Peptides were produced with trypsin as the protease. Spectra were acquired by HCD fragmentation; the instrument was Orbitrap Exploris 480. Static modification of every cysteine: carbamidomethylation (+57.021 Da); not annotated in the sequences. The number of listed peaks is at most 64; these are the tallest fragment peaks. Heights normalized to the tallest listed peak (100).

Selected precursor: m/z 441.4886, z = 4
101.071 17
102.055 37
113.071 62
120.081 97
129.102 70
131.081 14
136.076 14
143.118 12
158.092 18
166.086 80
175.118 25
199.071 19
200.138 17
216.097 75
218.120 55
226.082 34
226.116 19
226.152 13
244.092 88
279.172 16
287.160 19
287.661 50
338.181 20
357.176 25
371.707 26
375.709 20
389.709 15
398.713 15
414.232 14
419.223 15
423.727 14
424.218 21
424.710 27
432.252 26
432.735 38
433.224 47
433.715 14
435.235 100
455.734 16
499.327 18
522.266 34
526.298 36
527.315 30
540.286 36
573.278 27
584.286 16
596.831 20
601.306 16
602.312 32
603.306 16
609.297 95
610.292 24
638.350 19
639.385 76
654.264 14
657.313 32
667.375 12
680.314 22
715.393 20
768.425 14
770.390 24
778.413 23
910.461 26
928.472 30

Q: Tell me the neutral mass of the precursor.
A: Taking the proton mass 1.00728 off the m/z and then multiplying by 4 gives 1761.925 Da.

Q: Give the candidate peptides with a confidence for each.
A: NELDKGIGTIISSPYR, 99%

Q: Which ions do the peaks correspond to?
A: {"y3": 435.235, "y5": 609.297, "b2": 244.092, "a2": 216.097, "y3++": 218.120, "immonium E": 102.055, "b2-H2O": 226.082, "y4": 522.266, "b6": 657.313, "b9": 928.472, "b9-H2O": 910.461, "y1": 175.118, "b3": 357.176, "y2": 338.181, "y1-NH3": 158.092, "b9-H2O++": 455.734, "immonium Y": 136.076, "int. LDKG": 414.232}

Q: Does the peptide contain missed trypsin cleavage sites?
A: 1; cleavage was missed after K5.

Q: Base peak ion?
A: Ion: y3. m/z: 435.235. Corresponds to the last 3 residues (PYR), charge 1+.

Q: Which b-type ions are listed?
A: b2, b3, b6 and b9.

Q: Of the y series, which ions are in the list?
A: y1, y2, y3, y4 and y5.